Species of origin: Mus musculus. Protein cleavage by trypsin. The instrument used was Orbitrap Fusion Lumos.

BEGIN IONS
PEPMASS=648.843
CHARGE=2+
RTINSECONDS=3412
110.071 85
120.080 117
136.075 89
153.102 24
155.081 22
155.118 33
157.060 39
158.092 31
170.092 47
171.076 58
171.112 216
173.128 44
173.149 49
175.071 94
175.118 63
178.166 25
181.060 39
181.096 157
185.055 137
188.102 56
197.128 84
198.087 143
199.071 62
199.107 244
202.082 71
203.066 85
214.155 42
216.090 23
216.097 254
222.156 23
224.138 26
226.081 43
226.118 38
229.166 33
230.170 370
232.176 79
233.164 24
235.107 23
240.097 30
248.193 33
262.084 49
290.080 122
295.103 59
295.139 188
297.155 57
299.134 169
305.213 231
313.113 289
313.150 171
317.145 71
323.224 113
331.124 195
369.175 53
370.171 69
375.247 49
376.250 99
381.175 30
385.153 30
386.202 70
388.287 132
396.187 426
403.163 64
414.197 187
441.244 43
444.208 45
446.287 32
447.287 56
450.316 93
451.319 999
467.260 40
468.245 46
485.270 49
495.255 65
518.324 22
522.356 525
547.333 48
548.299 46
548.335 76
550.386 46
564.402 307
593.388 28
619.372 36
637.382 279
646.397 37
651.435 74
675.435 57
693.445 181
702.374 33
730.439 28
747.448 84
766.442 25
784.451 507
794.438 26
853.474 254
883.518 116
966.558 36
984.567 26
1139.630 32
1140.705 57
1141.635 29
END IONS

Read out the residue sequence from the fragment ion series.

The precursor's neutral mass is 1295.671 Da, given m/z 648.843 and charge 2+.

The y-ion series, read from the C-terminus, with a start of 19.018 (water plus a proton):
y1 451.319: +432.301 = K(+304.21)
y2 564.402: +113.083 = L/I
y3 693.445: +129.043 = E
y4 853.474: +160.029 = C(+57.02)
y5 966.558: +113.084 = L/I
From the last y ion up to MH+: 330.12 = an unread stretch

b series from the N-terminal end, starting value H+ (1.007):
b2 203.066: +202.059 = possibly A + M, or D + S (order not shown)
b3 331.124: +128.058 = Q
b4 444.208: +113.084 = L/I

Putting the steps together: <gap 202.059>QLC[Carbamidomethyl]ELK[TMTpro]. This is not a full sequence. Any L could be I.

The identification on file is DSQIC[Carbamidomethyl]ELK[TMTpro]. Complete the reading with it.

202.059 Da is DS, whose residues add up to 202.059.
The whole peptide comes to 1295.672 Da, against 1295.671 measured.

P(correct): 0.99
Explained peaks: 451.319 = y1; 564.402 = y2; 693.445 = y3; 853.474 = y4; 966.558 = y5; 203.066 = b2; 331.124 = b3; 444.208 = b4; 675.435 = y3-H2O; 185.055 = b2-H2O; 313.113 = b3-H2O; 175.071 = a2; 385.153 = internal IC[Carbamidomethyl]E-H2O; 403.163 = internal IC[Carbamidomethyl]E; 305.213 = cleaved tag